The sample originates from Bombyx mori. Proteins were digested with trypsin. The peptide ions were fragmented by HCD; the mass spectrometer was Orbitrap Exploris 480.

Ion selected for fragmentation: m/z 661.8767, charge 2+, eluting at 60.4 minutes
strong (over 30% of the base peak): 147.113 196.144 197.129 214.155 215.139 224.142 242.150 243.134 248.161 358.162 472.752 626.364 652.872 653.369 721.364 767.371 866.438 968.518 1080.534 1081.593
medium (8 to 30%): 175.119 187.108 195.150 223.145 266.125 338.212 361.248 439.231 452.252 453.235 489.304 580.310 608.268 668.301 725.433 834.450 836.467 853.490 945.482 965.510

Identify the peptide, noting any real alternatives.
QLLDQVHQITK
Match confidence: confident, 99%
Alternative assignments: none close

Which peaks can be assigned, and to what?
147.11 [y1], 197.13 [int IT-H2O], 214.16 [a2], 215.14 [int IT], 224.14 [b2-H2O], 242.15 [b2], 248.16 [y2], 266.13 [int HQ], 338.21 [b3-NH3], 361.25 [y3], 452.25 [b4-H2O], 453.24 [b4-NH3], 472.75 [b8-H2O^2+], 489.30 [y4], 580.31 [b5-H2O], 626.36 [y5], 652.87 [p-H2O^2+], 653.37 [p-NH3^2+], 725.43 [y6], 834.45 [b7], 836.47 [y7-NH3], 853.49 [y7], 945.48 [b8-NH3], 968.52 [y8], 1081.59 [y9]
Further peaks fit a co-eluting peptide: LEDVVVNDTYR, 2+, precursor 661.84. Ions: 175.12 [y1], 243.13 [b2], 358.16 [b3], 439.23 [y3], 668.30 [y5], 767.37 [y6], 866.44 [y7], 965.51 [y8], 1080.53 [y9]